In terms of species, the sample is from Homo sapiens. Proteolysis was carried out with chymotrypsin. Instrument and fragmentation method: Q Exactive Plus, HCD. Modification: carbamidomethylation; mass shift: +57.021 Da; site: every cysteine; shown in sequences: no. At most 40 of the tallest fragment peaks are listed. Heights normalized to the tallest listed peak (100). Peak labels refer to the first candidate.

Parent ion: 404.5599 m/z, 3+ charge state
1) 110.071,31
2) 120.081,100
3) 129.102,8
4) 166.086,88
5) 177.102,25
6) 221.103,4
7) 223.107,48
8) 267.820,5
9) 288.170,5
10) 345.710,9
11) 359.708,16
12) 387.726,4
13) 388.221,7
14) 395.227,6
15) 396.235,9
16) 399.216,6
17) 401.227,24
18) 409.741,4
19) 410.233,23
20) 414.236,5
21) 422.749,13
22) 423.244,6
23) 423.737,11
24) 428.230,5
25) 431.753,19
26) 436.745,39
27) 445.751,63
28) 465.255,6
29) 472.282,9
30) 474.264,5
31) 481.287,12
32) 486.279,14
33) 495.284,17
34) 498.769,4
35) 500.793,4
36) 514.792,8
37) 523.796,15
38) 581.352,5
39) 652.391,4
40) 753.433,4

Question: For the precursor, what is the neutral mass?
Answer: The expression (m/z − 1.00728) × 3 evaluates to 1210.658 Da.

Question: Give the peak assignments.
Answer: 166.086 = y1+ +F, 223.107 = y2+ +G, 581.352 = b5+, 359.708 = b6++ +H, 410.233 = b7++ +T, 445.751 = b8++ +A, 495.284 = b9++ +V, 523.796 = b10++ +G, 401.227 = b7-H2O++, 436.745 = b8-H2O++, 486.279 = b9-H2O++, 514.792 = b10-H2O++, 110.071 = Imm-H, 120.081 = Imm-F

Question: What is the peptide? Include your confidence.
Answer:
1. RKAPQHTAVGF | confident, 99%

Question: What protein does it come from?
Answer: 26S proteasome non-ATPase regulatory subunit 3 (PSMD3, O43242), residues 314 to 324.

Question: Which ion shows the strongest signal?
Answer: m/z 120.081 is identified as Imm-F, representing the immonium ion of phenylalanine.

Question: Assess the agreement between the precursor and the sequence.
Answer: The m/z calculates to 404.5596, so the error is +0.6 ppm.